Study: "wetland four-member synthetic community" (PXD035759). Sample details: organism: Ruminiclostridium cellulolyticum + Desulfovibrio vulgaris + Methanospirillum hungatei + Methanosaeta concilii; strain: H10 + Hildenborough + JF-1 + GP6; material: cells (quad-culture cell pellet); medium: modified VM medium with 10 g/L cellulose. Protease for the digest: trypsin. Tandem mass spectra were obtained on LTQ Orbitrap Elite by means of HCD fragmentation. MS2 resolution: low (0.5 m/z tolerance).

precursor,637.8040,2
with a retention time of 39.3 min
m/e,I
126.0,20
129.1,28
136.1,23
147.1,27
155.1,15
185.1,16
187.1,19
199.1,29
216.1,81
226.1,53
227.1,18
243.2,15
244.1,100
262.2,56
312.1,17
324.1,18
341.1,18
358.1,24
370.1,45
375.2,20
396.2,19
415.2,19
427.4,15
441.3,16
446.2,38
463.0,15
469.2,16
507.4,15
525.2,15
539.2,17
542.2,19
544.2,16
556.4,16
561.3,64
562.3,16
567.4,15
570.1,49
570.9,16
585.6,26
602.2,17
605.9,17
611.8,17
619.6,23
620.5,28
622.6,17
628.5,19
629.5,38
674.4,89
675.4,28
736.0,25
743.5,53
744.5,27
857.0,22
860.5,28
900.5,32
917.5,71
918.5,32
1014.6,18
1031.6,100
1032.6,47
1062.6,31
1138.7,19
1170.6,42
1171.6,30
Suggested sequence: NENGWLDAIDK
Match confidence: 99%
Modifications: none | Chemical formula: C55H83N15O20 | Calculated mass: 1273.5939 Da | Error: -0.3 ppm | Intensity explained: 51% | Bonds covered: 9 of 10 | From protein: Extracellular solute-binding protein family 1 (Ccel_2997, B8I8V9) | Location: 399-409 | Protein's organism: Ruminiclostridium cellulolyticum | Measured neutral mass: 1273.593 Da | Order not fixed by the main ion series: N1-E2
Fragment matches: y1 = 147.1, y2 = 262.2, y3 = 375.2, y4 = 446.2, y5 = 561.3, y6 = 674.4, y7 = 860.5, y8 = 917.5, y9 = 1031.6, b2 = 244.1, b3 = 358.1, b4 = 415.2, b8 = 900.5, y1-18 = 129.1, y5-17 = 544.2, b2-18 = 226.1, b3-17 = 341.1, a2 = 216.1, y5 iso1 = 562.3, y6 iso1 = 675.4, y8 iso1 = 918.5, y9 iso1 = 1032.6